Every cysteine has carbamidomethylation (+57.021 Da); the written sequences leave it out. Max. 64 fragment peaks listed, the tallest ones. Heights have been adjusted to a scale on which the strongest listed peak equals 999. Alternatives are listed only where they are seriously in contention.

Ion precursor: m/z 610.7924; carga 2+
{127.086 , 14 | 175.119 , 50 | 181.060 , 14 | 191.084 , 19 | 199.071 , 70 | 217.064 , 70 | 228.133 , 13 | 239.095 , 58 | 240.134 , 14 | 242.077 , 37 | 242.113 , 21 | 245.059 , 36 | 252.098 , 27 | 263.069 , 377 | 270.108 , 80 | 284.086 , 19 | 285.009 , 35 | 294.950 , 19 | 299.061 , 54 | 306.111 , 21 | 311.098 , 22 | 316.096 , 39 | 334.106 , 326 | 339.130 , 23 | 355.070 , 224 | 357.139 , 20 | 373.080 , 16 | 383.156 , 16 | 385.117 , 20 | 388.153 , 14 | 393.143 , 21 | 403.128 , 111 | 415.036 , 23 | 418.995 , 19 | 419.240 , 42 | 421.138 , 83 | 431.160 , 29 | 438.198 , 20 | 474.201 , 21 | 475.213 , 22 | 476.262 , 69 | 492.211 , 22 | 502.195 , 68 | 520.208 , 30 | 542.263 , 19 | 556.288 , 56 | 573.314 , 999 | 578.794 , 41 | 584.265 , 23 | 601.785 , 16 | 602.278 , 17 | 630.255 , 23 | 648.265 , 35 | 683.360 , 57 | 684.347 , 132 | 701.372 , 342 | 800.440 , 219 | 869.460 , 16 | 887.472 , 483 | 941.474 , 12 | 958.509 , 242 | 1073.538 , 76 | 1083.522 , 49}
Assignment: M[Oxidation]DASVQPGPFR (high, 99%)
Modified residues: oxidation on M1 | Formula: C52H81N15O17S | Intensity explained: 81% | Backbone bonds with an ion: 9 of 10 | Taxon: Homo sapiens
Fragment matches: y1 = 175.12, y3 = 419.24, y4 = 476.26, y5 = 573.31, y6 = 701.37, y7 = 800.44, y8 = 887.47, y9 = 958.51, y10 = 1073.54, b2 = 263.07, b3 = 334.11, b4 = 421.14, b5 = 520.21, b6 = 648.27, y5-NH3 = 556.29, y6-NH3 = 684.35, y8-H2O = 869.46, y9-NH3 = 941.47, b2-CH4SO = 199.07, b2-H2O = 245.06, b3-CH4SO = 270.11, b3-H2O = 316.10, b4-CH4SO = 357.14, b4-H2O = 403.13, b5-H2O = 502.20, b6-CH4SO = 584.27, b6-H2O = 630.26, a3 = 306.11, a4 = 393.14, a5 = 492.21, parent-CH4SO++ = 578.79, parent-H2O++ = 601.79, parent-NH3++ = 602.28, int. VQ = 228.13

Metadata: The sample was prepared from Homo sapiens. Proteins were subjected to digestion with trypsin. Fragmentation = HCD.